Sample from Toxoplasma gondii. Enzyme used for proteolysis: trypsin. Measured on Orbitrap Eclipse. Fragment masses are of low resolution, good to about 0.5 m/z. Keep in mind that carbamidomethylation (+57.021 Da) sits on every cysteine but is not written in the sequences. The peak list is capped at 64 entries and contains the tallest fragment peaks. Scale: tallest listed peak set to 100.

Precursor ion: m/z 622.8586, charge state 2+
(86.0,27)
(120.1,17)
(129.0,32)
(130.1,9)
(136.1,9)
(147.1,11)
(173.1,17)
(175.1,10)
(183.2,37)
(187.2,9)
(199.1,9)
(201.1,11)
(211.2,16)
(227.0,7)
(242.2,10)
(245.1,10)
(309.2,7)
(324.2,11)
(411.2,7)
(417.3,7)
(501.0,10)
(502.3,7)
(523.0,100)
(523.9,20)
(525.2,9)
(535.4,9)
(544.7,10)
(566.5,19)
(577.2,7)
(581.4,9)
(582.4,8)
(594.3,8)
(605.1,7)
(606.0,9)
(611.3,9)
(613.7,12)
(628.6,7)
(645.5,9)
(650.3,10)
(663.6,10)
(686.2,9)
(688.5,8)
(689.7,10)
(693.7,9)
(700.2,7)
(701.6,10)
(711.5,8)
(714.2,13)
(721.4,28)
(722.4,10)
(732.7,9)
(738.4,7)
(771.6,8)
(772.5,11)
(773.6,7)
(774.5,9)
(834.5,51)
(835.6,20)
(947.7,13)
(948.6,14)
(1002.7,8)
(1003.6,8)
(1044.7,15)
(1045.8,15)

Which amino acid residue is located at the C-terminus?
Lysine (K).

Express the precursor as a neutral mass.
Using (m/z − 1.00728) × 2, the mass is 1243.703 Da.

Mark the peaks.
m/z 147.1: y_1 +K
m/z 535.4: y_5
m/z 650.3: y_6 +D
m/z 721.4: y_7 +A
m/z 834.5: y_8 +L
m/z 947.7: y_9 +L
m/z 1044.7: y_10 +P
m/z 523.0: y_10(2+)
m/z 566.5: y_11(2+) +S
m/z 201.1: b_2 +LS
m/z 411.2: b_4 +PL
m/z 129.0: y_1-H2O
m/z 183.2: b_2-H2O
m/z 173.1: a_2
m/z 722.4: y_7 13C
m/z 835.6: y_8 13C

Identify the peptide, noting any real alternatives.
LSPLLADSSLTK
Assignment confidence: 99%

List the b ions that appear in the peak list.
b2 and b4.

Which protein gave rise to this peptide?
AP2 domain transcription factor AP2XII-1 (AP2XII1, S8EQW3), residues 1401 to 1412.

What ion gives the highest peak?
mz=523.0; ion=y_10(2+); description=the last 10 residues (PLLADSSLTK), charge 2+